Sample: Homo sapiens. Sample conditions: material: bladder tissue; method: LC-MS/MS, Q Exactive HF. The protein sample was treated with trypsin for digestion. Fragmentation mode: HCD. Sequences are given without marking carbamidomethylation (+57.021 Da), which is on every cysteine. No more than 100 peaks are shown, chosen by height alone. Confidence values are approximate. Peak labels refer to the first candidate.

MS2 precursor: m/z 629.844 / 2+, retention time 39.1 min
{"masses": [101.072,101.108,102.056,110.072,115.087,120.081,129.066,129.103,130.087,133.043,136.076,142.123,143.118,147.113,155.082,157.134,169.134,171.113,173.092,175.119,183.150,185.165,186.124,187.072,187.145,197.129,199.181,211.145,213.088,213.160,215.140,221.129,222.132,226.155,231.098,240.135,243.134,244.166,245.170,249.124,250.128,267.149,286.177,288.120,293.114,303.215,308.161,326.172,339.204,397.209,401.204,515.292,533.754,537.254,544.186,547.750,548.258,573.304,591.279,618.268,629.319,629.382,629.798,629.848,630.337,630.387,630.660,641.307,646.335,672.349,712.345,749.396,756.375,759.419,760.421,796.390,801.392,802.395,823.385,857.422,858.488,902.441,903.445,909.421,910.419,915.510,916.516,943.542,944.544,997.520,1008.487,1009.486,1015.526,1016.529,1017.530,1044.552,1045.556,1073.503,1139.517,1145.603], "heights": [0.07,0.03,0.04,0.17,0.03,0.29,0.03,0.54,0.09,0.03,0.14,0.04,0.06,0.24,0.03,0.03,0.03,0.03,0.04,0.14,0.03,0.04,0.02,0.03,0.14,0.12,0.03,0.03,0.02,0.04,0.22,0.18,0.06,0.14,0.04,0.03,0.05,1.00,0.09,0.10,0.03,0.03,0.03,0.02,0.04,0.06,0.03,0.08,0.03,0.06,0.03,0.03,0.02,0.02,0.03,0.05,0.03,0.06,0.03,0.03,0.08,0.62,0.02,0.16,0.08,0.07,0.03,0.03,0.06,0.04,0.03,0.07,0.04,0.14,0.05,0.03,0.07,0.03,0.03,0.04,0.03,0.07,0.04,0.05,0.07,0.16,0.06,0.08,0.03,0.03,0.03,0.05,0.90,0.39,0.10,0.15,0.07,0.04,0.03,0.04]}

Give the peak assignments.
147.113: y1
244.166: y2
515.292: y4
646.335: y5
759.419: y6
858.488: y7
915.510: y8
1044.552: y9
1145.603: y10
573.304: y10++
215.140: b2
401.204: b4
1015.526: b9
129.103: y1-H2O
130.087: y1-NH3
226.155: y2-H2O
197.129: b2-H2O
326.172: b3-H2O
997.520: b9-H2O
187.145: a2
629.848: parent++
185.165: internal-VL-CO
187.072: internal-EG
213.088: internal-DP
213.160: internal-VL
231.098: internal-TE
288.120: internal-TEG
101.108: imm K
102.056: imm E
245.170: y2 iso1
760.421: y6 iso1
916.516: y8 iso1
1016.529: b9 iso1
1017.530: b9 iso2
1045.556: y9 iso1

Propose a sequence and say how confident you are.
LTEGVLMRDPK - 99%

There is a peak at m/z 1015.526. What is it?
Ion b9 is the peak at m/z 1015.526: the first 9 residues (LTEGVLMRD), charge 1+.

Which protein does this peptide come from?
E3 ubiquitin-protein ligase RNF31 (RNF31, Q96EP0), residues 785 to 795.

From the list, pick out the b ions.
b2, b4 and b9.